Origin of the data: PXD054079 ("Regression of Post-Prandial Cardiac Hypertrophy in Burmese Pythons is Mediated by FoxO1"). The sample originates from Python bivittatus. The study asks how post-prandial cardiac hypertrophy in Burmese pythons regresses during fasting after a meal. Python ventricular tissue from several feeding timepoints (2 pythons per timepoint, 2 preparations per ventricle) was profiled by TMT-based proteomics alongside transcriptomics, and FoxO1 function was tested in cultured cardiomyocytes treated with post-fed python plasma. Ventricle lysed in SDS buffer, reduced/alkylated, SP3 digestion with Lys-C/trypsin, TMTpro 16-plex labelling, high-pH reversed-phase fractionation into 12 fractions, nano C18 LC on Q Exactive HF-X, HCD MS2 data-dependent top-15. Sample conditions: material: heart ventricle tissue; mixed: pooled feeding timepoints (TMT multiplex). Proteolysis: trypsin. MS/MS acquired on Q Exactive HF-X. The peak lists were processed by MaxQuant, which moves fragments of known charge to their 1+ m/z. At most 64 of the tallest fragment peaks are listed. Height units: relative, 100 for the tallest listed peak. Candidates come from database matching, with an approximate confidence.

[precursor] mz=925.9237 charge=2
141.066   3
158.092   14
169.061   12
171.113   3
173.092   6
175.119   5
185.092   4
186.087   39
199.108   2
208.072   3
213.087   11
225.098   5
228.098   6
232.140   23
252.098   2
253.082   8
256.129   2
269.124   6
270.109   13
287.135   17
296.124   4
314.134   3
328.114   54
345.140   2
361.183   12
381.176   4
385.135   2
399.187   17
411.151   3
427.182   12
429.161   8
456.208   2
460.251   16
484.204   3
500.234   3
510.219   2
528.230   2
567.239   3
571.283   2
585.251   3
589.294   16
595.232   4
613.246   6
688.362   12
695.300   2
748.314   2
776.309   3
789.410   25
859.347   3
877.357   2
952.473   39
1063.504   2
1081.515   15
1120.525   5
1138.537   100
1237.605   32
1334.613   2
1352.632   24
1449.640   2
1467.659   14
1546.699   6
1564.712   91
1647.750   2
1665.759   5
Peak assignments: 175.119 y1 +R; 232.140 y2 +G; 361.183 y3 +E; 460.251 y4 +V; 589.294 y5 +E; 688.362 y6 +V; 789.410 y7 +T; 952.473 y8 +Y; 1081.515 y9 +E; 1138.537 y10 +G; 1237.605 y11 +V; 1352.632 y12 +D; 1467.659 y13 +D; 1564.712 y14 +P; 1665.759 y15 +T; 186.087 b2 +NA; 287.135 b3 +T; 571.283 y5-H2O; 1063.504 y9-H2O; 1120.525 y10-H2O; 1334.613 y12-H2O; 1449.640 y13-H2O; 1546.699 y14-H2O; 1647.750 y15-H2O; 169.061 b2-NH3; 269.124 b3-H2O; 270.109 b3-NH3; 695.300 b7-H2O; 158.092 a2; 171.113 int. TP-CO; 173.092 int. AT; 185.092 int. PD-CO; 199.108 int. TP; 213.087 int. PD; 296.124 int. TPD-H2O; 314.134 int. TPD; 328.114 int. PDD; 427.182 int. PDDV; 429.161 int. TPDD; 484.204 int. PDDVG; 613.246 int. PDDVGE
Interpretation: NATPDDVGEYTVEVEGR
Chance of being right: 99%
Molecular formula: C77H119N21O32
Organism: Python bivittatus
Observed mass: 1849.833 Da